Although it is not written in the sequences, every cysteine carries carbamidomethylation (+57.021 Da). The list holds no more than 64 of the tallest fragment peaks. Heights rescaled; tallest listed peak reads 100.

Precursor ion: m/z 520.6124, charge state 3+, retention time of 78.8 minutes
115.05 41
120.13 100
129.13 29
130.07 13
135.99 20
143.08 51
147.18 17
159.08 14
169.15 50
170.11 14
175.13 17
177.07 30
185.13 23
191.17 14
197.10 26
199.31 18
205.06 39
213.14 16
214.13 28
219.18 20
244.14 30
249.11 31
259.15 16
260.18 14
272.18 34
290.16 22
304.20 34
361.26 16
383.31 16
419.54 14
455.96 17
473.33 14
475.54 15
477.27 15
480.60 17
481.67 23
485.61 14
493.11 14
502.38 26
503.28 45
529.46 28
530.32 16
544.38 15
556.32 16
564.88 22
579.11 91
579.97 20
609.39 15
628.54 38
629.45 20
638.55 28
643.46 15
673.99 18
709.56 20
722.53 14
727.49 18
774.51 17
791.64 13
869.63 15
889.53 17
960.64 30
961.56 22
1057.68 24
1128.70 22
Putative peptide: AAAAFASTFLDHLPK
Match probability: 99%
Mods: none | Error: +0.6 ppm | Intensity explained: 35% | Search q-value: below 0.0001 | Taxon: Toxoplasma gondii | Neutral mass: 1558.815 Da | Order not fixed by the main ion series: S7-T8, D11-L13
Peak identities:
120.13: imm. F
143.08: b2
503.28: b6
115.05: a2
244.14: y2
129.13: y1-H2O
214.13: b3
638.55: y11^2+
529.46: y9^2+
1057.68: y9
564.88: y10^2+
1128.70: y10
709.56: y13^2+
673.99: y12^2+
147.18: y1
869.63: y7
609.39: y5
722.53: y6

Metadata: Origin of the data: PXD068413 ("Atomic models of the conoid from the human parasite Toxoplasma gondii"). Species: Toxoplasma gondii. Isolated conoid preparation run on 12% Bis-Tris SDS-PAGE, lanes cut into three sections and pooled, in-gel trypsin digestion; 2 h gradient on C18 CSH nanocolumn, Orbitrap Eclipse OT-IT-HCD. Digestion: trypsin. Instrument of acquisition: Orbitrap Eclipse. The fragment scans are low resolution (about ±0.5 m/z).